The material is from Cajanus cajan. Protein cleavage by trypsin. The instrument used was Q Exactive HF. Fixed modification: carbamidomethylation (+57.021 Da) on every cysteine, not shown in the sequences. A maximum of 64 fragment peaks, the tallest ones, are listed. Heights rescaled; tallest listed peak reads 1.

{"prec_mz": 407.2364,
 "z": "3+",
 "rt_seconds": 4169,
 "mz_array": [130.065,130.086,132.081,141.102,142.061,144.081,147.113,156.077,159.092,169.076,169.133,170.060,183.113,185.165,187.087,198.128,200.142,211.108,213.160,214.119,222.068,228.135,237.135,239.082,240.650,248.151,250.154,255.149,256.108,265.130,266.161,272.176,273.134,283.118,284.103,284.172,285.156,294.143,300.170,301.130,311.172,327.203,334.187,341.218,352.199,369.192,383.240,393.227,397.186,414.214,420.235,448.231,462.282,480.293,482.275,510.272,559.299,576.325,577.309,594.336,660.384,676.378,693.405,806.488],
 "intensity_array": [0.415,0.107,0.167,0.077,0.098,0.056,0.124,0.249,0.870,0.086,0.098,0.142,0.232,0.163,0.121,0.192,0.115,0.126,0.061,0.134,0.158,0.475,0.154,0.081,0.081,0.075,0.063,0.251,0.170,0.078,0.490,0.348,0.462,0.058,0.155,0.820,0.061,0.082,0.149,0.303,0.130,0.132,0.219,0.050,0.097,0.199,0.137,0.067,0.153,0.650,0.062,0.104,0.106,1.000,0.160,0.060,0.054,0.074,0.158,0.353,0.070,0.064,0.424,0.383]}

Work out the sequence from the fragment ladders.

Precursor at m/z 407.2364 and 3+, hence neutral mass 1218.687 Da.

The y-ion series, read from the C-terminus, with a start of 19.018 (water plus a proton):
y1 147.113: +128.095 = K
y2 284.172: +137.059 = H
y3 383.240: +99.068 = V
y4 480.293: +97.053 = P
y5 594.336: +114.043 = N
y6 693.405: +99.069 = V
y7 806.488: +113.083 = L/I
Step from the last y ion to MH+: 413.21 = an open gap

b ladder, read from the N-terminal end, beginning with a proton (1.007):
b2 228.135: +227.128 = a mass that would fit A + R, or L/I + N, or Q + V
b3 414.214: +186.079 = W

Together the steps give [227.128 Da]WLVNPVHK, with each open stretch written as its mass. Read L as L or I.

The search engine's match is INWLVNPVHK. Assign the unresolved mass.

227.128 = IN (calculated 227.127)
The whole peptide comes to 1218.687 Da, against 1218.687 measured.

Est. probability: 0.99
Ion assignments: 130.086 = y1-NH3, 147.113 = y1, 159.092 = Imm-W, 185.165 = int(LV-CO), 200.142 = a2, 211.108 = b2-NH3, 213.160 = int(LV), 214.119 = int(VN), 228.135 = b2, 237.135 = int(VH), 240.650 = y4 2+, 266.161 = y2-H2O, 272.176 = int(WL-CO), 273.134 = int(NW-CO), 284.172 = y2, 300.170 = int(WL), 301.130 = int(NW), 311.172 = int(VNP), 327.203 = int(LVN), 334.187 = int(PVH), 383.240 = y3, 397.186 = b3-NH3, 414.214 = b3, 448.231 = int(NPVH), 462.282 = y4-H2O, 480.293 = y4, 510.272 = b4-NH3, 577.309 = y5-NH3, 594.336 = y5, 676.378 = y6-NH3, 693.405 = y6, 806.488 = y7